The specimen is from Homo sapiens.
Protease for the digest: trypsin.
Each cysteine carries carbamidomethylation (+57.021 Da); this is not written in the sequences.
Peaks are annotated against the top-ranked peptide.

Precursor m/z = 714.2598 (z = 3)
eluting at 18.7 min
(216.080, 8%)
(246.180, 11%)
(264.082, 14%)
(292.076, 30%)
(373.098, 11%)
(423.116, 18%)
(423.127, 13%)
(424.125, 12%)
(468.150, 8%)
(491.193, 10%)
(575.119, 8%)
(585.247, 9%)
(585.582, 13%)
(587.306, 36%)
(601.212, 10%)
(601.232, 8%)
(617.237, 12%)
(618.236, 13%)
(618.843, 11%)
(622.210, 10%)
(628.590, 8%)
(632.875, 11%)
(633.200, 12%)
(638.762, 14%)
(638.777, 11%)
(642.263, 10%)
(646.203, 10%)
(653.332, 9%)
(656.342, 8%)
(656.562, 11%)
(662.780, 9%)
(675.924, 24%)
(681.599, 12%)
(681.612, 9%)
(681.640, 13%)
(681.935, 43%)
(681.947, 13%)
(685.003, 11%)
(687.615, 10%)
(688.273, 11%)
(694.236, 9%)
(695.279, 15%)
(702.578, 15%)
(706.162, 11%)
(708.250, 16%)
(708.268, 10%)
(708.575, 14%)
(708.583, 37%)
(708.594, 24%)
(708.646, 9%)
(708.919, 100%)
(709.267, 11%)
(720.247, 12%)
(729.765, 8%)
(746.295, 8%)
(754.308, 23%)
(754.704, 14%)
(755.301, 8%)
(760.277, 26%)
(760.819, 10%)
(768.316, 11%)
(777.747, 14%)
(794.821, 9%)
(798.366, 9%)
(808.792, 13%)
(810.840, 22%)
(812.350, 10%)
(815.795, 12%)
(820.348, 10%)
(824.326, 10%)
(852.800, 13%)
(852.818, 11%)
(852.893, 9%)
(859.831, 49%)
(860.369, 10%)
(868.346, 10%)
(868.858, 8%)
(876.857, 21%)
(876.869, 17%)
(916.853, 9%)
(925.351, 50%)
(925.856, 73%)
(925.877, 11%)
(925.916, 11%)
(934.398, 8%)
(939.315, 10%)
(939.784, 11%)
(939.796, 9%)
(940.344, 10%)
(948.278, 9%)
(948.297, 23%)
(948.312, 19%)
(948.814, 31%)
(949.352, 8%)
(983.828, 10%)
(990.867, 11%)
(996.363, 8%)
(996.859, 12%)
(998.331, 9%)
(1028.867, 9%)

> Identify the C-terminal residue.
K, that is, lysine.

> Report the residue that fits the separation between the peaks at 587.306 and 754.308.
The difference is 167.002, which corresponds to serine (S) with phosphorylation, residue mass 166.998.

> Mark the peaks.
mz,ion
246.180,y2
587.306,y5
754.308,y6
638.762,y10++
760.277,y11++
824.326,y12++
859.831,y13++
925.351,y14++
617.237,y14+++
990.867,y15++
292.076,b2
423.116,b3
622.210,b5
694.236,b10++
777.747,b11++
948.297,b14++
815.795,y12-NH3++
810.840,y13-H3PO4++
916.853,y14-NH3++
939.784,b14-NH3++
264.082,a2
681.599,prec-H3PO4+++
708.250,prec-H2O+++
708.583,prec-NH3+++
925.856,y14++ M+1

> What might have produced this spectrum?
CMMAQY[Phospho]NRHDS[Phospho]PEDVK
Estimated confidence: confident
Alternative assignments: none in contention